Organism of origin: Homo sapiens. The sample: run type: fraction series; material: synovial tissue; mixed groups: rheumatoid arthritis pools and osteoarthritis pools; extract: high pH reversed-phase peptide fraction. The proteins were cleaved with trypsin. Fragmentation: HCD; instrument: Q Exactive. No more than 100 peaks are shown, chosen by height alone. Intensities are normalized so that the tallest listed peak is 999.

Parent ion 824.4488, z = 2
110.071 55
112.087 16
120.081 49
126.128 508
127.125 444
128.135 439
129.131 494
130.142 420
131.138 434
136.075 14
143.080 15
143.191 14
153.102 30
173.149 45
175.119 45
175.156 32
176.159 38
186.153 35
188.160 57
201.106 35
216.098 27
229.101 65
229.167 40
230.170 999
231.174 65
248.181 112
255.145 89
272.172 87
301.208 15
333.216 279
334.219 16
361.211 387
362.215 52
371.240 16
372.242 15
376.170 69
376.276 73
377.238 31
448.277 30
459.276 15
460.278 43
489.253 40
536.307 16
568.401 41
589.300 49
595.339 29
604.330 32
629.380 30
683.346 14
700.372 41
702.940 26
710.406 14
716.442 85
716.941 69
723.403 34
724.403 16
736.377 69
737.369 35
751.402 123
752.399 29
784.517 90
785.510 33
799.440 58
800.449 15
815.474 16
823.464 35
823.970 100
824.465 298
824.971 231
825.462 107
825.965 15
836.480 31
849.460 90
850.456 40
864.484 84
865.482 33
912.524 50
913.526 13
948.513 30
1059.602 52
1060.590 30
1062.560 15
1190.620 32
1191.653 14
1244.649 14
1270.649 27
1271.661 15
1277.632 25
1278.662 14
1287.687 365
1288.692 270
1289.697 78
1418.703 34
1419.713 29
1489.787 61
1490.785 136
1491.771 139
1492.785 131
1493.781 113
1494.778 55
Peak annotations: 230.170 -> whole tag, 126.128 -> reporter ion, 129.131 -> reporter ion, 127.125 -> reporter ion, 128.135 -> reporter ion, 131.138 -> reporter ion, 130.142 -> reporter ion, 361.211 -> b1, 1287.687 -> y11, 333.216 -> a1, 1288.692 -> y11 iso1, 849.460 -> b5, 255.145 -> y2-NH3, 272.172 -> y2, 1289.697 -> y11 iso2, 736.377 -> b4, 376.170 -> internal PMF, 231.174 -> whole tag iso1, 799.440 -> y7, 362.215 -> b1 iso1, 1059.602 -> y9, 912.524 -> y8, 120.081 -> immonium F, 589.300 -> b3, 175.119 -> y1, 700.372 -> y6, 489.253 -> internal PMFI, 850.456 -> b5 iso1, 1190.620 -> y10, 948.513 -> b6, 1270.649 -> y11-NH3, 371.240 -> y3, 334.219 -> a1 iso1, 112.087 -> immonium R-NH3, 1062.560 -> b7, 1271.661 -> y11-NH3 iso1, 800.449 -> y7 iso1, 683.346 -> y6-NH3, 913.526 -> y8 iso1
Proposed peptide: [+229.1629]-MPMFIVNTNVPR, probability 99%
PTMs: a TMT 6/10/11-plex tag on the N-terminus; Precursor error: -0.5 ppm; Bond coverage: 10 of 11; From protein: Macrophage migration inhibitory factor (MIF, P14174); Location: 1-12; Species: Homo sapiens; Residues whose order the peaks leave open: T8-N9